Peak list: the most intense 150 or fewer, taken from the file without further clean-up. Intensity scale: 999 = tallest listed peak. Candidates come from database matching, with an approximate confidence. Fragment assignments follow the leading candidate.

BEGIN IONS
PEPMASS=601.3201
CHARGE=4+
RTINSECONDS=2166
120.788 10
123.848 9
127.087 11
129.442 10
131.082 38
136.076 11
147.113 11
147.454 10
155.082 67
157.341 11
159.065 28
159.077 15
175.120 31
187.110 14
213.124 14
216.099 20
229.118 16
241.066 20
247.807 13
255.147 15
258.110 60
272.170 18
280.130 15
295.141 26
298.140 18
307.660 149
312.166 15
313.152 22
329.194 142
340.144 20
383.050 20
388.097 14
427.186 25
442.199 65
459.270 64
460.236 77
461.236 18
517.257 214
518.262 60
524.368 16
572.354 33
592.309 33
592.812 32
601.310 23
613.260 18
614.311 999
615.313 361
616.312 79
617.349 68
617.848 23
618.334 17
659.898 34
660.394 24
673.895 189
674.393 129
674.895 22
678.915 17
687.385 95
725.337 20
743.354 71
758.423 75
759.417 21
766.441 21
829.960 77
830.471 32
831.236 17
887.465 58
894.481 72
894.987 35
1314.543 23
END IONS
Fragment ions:
127.09 int. PG-28
131.08 a(2)
155.08 int. PG
159.08 b(2)
175.12 y(1)
216.10 int. SQ
255.15 y(2)-17
258.11 int. QE
272.17 y(2)
295.14 int. PSQ-18
307.66 y(6)(2+)
312.17 y(3)-17
313.15 int. PSQ
329.19 y(3)
442.20 int. PSQE
460.24 y(4)
461.24 y(4) isotope
517.26 y(5)
518.26 y(5) isotope
614.31 y(6)
615.31 y(6) isotope
616.31 y(6) 2nd isotope
617.35 b(12)(2+)
617.85 b(12)(2+) isotope
673.90 b(13)(2+)
674.39 b(13)(2+) isotope
674.90 b(13)(2+) 2nd isotope
725.34 y(7)-18
743.35 y(7)
829.96 b(16)(2+)
894.48 b(17)(2+)
894.99 b(17)(2+) isotope
Peptide: SAVARPPRPGPFLPSQEPGMGPR as its M+1 isotope
Confidence: high, 90%
Modified residues: none
Molecular formula: C106H169N33O29S
Calculated mass: 2400.2485 Da
Explained intensity: 77%
Protein: E3 ubiquitin-protein ligase RNF43 (RNF43, Q68DV7)
Location: 364-386
Precursor neutral mass: 2401.251 Da (M+1 peak)

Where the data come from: Taxon: Homo sapiens. Proteolytic enzyme: trypsin. MS/MS fragmentation: HCD.